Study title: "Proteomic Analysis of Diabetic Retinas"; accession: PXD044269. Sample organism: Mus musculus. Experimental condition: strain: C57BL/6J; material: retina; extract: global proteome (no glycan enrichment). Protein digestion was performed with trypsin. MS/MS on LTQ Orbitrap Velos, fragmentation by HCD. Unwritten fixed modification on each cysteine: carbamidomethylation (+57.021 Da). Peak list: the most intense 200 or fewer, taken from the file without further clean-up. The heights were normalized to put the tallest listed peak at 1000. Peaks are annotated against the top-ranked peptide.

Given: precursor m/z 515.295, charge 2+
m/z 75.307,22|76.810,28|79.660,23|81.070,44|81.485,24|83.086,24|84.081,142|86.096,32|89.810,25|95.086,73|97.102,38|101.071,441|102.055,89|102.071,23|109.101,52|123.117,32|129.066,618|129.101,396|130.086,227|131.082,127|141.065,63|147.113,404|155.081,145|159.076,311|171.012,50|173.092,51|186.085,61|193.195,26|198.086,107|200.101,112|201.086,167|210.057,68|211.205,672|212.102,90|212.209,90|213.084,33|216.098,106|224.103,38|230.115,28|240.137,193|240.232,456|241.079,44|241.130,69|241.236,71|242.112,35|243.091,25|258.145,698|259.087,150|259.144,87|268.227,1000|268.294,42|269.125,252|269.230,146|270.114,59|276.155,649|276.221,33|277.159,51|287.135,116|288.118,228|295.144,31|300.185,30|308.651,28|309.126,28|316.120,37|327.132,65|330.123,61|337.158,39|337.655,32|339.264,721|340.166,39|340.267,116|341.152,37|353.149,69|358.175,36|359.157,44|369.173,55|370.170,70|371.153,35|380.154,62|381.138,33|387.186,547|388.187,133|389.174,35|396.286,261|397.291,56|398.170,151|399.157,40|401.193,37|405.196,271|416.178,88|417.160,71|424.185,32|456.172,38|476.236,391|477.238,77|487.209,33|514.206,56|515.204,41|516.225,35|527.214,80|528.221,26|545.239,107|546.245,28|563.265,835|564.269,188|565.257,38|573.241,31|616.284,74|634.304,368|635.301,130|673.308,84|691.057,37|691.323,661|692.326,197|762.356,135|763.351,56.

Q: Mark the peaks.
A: 147.113 [y1], 276.155 [y2], 405.196 [y3], 476.236 [y4], 563.265 [y5], 634.304 [y6], 691.323 [y7], 762.356 [y8], 268.227 [b1], 339.264 [b2], 396.286 [b3], 129.101 [y1-H2O], 130.086 [y1-NH3], 258.145 [y2-H2O], 387.186 [y3-H2O], 308.651 [y6-H2O(2+)], 673.308 [y7-H2O], 337.158 [y7-H2O(2+)], 337.655 [y7-NH3(2+)], 240.232 [a1], 101.071 [internal-AG-CO], 129.066 [internal-AG], 131.082 [internal-AS-CO], 141.065 [internal-AS-H2O], 159.076 [internal-AS], 173.092 [internal-AE-CO], 198.086 [internal-GAS-H2O], 200.101 [internal-AGA], 201.086 [internal-AE], 212.102 [internal-ASA-H2O], 216.098 [internal-GAS], 230.115 [internal-ASA], 287.135 [internal-AGAS], 288.118 [internal-SAE], 359.157 [internal-ASAE], 417.160 [internal-SAEE], 84.081 [imm(K-NH3)], 102.055 [imm(E)], 241.236 [a1 isotope], 269.230 [b1 isotope], 277.159 [y2 isotope], 340.267 [b2 isotope], 388.187 [y3-H2O isotope], 397.291 [b3 isotope], 477.238 [y4 isotope], 564.269 [y5 isotope], 692.326 [y7 isotope]

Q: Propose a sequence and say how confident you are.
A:
1. (+210.20)-GAGASAEEK (confidence 0.90)

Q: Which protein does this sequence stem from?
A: Guanine nucleotide-binding protein G(t) subunit alpha-1 (Gnat1, P20612), residues 2 to 10.

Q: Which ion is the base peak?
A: Ion: b1. m/z: 268.227. Corresponds to the first residue (G), charge 1+.

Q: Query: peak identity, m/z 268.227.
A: The identity of the m/z 268.227 peak is b1: the first residue (G), charge 1+.